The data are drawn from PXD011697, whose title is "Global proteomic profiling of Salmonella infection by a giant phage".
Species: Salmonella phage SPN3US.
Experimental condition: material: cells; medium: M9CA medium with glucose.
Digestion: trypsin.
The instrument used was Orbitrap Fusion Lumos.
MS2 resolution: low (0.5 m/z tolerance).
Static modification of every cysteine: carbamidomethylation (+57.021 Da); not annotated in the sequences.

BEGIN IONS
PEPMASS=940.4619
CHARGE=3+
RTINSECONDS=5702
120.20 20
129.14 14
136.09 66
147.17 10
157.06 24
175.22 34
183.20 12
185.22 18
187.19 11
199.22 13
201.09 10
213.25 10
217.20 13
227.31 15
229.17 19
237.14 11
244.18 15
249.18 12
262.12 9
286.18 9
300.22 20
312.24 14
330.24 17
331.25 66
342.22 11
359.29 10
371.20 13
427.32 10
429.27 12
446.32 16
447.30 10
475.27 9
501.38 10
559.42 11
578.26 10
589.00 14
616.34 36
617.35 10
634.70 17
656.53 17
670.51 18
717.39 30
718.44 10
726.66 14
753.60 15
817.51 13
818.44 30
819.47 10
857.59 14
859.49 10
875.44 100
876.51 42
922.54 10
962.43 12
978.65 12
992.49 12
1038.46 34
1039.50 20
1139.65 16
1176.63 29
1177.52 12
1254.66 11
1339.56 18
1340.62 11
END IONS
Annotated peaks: y1 (175.22), y3 (331.25), y4 (446.32), y5 (559.42), y6 (616.34), y7 (717.39), y7^2+ (359.29), y8 (818.44), y9 (875.44), y10 (1038.46), y11 (1139.65), y12 (1254.66), b2 (185.22), b3 (300.22), b7 (817.51), b10 (1176.63), b10^2+ (589.00), b11 (1339.56), b11^2+ (670.51), b17-18^2+ (992.49), b4-18 or y4-17 (429.27), F immonium (120.20), Y immonium (136.09), y6 isotope (617.35), y7 isotope (718.44), y8 isotope (819.47), y9 isotope (876.51), y10 isotope (1039.50), b10 isotope (1177.52), b11 isotope (1340.62)
First choice: AIDFTLRDDEYLLDTYGTTGIDGVR
Reliability: 99%
Also possible: -
Chemical formula: C124H191N31O44 | Calculated monoisotopic mass: 2818.3661 Da | Share of listed intensity explained: 63% | Backbone bonds with an ion: 16 of 24 | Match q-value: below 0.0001 | Neutral mass: 2818.364 Da | Stretches of unproven order: A1-I2, F4-R7, D8-E10, G23-V24